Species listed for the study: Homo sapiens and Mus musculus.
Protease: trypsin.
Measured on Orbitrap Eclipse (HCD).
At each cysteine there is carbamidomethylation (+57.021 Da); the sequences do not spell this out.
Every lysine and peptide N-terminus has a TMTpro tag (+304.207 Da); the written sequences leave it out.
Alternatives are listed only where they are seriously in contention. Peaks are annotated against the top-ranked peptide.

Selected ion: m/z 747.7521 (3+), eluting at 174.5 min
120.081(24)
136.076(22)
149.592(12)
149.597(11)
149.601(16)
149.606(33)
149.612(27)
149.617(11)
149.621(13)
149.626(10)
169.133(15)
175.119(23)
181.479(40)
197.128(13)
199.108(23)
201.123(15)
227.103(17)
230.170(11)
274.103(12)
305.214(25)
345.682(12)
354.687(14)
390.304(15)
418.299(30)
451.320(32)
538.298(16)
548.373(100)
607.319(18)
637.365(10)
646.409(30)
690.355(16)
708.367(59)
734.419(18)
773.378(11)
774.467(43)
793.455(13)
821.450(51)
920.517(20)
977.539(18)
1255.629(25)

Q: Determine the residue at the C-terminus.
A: Lysine, i.e. K.

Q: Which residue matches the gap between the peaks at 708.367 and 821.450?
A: Spacing 113.083 -> leucine or isoleucine (L/I), residue mass 113.084.

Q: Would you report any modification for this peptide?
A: No, there is none to report.

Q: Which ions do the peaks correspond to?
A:
451.320: y1+ +K
548.373: y2+ +P
774.467: y4+ +PE
607.319: b3+ +GMN
708.367: b4+ +T
821.450: b5+ +L
920.517: b6+ +V
977.539: b7+ +G
1255.629: b9+ +YD
690.355: b4-H2O+
793.455: a5+
169.133: int VP-CO
197.128: int VP
199.108: int PE-CO
227.103: int PE
136.076: immonium Y
305.214: whole tag

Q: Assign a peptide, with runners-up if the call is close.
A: GMNTLVGYDLVPEPK
Match confidence: secure

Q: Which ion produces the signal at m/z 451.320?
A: The signal at m/z 451.320 is annotated y1+: the last residue (K), charge 1+.

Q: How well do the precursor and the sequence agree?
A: The error is -1.2 ppm, given a calculated m/z of 747.7530.

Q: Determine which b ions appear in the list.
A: b3, b4, b5, b6, b7 and b9.

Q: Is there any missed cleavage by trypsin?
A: There are none.